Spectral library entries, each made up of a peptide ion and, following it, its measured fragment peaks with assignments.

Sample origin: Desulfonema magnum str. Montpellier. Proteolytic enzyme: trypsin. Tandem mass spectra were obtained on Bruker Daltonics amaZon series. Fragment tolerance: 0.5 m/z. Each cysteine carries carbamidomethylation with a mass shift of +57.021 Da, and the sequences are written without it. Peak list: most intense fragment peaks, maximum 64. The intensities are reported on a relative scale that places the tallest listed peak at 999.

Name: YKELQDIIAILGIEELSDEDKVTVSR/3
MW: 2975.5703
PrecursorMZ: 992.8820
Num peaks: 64
292.12 135
403.23 78
421.33 138 b(3)
462.28 97 y(4)
534.40 124 b(4)
549.35 47
689.51 329 y(6)
754.42 78
777.52 217 b(6)
838.77 333 y(15)^2
890.45 153
895.54 100
895.82 232 y(16)^2
933.52 127 y(8)
938.95 120 y(25)^3
939.65 113
952.32 219 y(17)^2
954.65 74
956.43 98 b(17)-H2O^2
959.04 111
969.54 47
977.41 44
987.74 468 y(18)^2
989.14 294
1003.62 62 b(8)
1008.81 48
1023.08 43
1038.29 40
1048.63 66 y(9)
1049.70 74
1071.61 40
1074.70 176 b(9)
1092.02 45
1100.70 700 y(20)^2
1135.64 317 y(10)
1145.14 127
1146.02 46
1187.88 180 b(10)
1215.23 68
1222.76 523
1223.24 406
1240.69 70
1245.01 42
1249.88 47
1258.67 48
1259.16 76
1279.37 380
1279.67 475
1300.85 226 b(11)
1325.95 39
1334.92 153
1335.23 120
1344.15 999
1357.84 115 b(12)
1401.81 40 b(25)^2
1916.44 134
1956.93 97
1962.25 219
1967.88 131
2087.25 271 y(19)
2088.17 813
2200.40 903 y(20)
2316.40 398
2425.63 139
Probability: 99%